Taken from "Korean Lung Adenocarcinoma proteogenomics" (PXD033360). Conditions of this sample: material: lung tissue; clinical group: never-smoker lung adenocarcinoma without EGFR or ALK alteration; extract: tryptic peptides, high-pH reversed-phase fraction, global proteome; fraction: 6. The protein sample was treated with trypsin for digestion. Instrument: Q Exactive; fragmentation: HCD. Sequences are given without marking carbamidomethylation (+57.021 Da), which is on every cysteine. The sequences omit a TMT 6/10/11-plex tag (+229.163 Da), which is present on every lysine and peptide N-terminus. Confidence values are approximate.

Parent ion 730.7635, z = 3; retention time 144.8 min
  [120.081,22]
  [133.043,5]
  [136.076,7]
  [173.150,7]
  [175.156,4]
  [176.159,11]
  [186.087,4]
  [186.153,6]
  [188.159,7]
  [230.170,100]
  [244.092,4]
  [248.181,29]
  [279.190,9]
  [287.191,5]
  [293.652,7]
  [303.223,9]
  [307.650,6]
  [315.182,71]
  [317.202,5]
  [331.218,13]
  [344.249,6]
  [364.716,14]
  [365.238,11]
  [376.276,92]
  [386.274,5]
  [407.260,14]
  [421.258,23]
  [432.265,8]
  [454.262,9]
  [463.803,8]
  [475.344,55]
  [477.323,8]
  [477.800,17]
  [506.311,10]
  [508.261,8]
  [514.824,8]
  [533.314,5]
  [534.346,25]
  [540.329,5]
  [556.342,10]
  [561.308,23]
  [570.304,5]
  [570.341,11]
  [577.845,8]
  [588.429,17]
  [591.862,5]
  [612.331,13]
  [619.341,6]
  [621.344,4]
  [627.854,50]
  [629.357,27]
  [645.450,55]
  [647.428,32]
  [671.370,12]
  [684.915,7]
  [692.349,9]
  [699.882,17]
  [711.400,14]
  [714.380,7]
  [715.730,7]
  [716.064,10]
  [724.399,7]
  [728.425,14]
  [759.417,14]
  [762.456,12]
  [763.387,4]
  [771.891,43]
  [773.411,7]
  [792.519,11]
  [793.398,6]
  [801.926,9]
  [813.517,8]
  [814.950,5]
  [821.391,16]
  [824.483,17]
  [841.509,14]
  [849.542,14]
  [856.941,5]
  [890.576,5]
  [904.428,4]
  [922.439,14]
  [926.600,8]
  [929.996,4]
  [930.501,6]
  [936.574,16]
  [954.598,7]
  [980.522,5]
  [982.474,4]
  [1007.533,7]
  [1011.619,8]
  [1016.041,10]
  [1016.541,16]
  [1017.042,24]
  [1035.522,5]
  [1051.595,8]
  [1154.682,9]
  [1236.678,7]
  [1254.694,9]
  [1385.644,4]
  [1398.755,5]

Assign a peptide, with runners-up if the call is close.
RQDVLLGQDSGFGLVK
Assignment confidence: strong, 90%

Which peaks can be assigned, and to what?
120.081 Imm-F, 186.087 GQ internal, 230.170 whole tag, 244.092 QD internal, 315.182 b3++, 364.716 b4++, 376.276 y1, 386.274 b1, 421.258 b5++, 475.344 y2, 477.800 b6++, 506.311 b7++, 570.341 b8++, 588.429 y3, 612.331 b3-NH3, 619.341 b9-NH3++, 627.854 b9++, 629.357 b3, 645.450 y4, 671.370 b10++, 699.882 b11++, 711.400 b4-NH3, 728.425 b4, 773.411 b12++, 792.519 y5, 801.926 b13++, 813.517 a5, 824.483 b5-NH3, 841.509 b5, 849.542 y6, 926.600 a6, 936.574 y7, 954.598 b6, 1011.619 b7, 1051.595 y8, 1236.678 y10, 1254.694 b9, 1398.755 b11

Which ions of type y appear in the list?
y1, y2, y3, y4, y5, y6, y7, y8 and y10.

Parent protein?
Protein Shroom3 (SHROOM3, Q8TF72), residues 1250 to 1265.